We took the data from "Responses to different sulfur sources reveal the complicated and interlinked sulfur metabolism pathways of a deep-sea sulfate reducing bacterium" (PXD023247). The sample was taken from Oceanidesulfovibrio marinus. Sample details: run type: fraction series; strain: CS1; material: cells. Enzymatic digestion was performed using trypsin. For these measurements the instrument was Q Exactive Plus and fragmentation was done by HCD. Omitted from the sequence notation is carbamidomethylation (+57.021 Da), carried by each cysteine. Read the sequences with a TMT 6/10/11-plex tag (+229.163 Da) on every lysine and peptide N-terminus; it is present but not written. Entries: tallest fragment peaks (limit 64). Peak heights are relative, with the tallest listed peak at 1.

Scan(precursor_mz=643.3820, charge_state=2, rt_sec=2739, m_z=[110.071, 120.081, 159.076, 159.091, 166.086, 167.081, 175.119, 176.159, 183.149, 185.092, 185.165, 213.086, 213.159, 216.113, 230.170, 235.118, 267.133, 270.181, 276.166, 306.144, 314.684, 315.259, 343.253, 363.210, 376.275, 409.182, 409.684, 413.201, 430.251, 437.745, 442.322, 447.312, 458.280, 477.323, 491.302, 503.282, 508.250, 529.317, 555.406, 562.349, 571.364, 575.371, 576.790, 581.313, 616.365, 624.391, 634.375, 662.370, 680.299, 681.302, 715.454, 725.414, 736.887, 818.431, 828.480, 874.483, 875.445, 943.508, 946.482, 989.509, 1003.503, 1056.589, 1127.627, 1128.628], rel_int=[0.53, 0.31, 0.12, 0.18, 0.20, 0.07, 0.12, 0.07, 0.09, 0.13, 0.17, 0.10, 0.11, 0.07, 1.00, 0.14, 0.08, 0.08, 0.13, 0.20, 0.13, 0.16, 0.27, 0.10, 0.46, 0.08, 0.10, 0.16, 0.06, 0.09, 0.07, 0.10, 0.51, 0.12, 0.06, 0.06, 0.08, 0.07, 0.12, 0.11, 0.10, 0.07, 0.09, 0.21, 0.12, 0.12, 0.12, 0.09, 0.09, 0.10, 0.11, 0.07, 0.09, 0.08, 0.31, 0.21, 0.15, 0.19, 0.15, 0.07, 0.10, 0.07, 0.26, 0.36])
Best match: IN[Deamidated]GFFTK 98%
Modifications: deamidation on N2
Chemical formula: C56[13C]8H98N10[15N]2O15
Calculated mass: 1284.7484 Da
Intensity explained: 36%
Bond coverage: 5 of 6
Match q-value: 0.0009
Protein: Formate dehydrogenase-N subunit alpha (fdnG, A0ABX6NIA5)
Location: 683-689
Organism: Oceanidesulfovibrio marinus
Precursor neutral mass: 1284.749 Da
Identified fragments: [(120.081, "F immonium"), (230.170, "tag ion"), (315.259, "a1"), (343.253, "b1"), (376.275, "y1"), (458.280, "b2"), (477.323, "y2"), (624.391, "y3"), (634.375, "parent-H2O++"), (662.370, "b4"), (828.480, "y5"), (943.508, "y6")]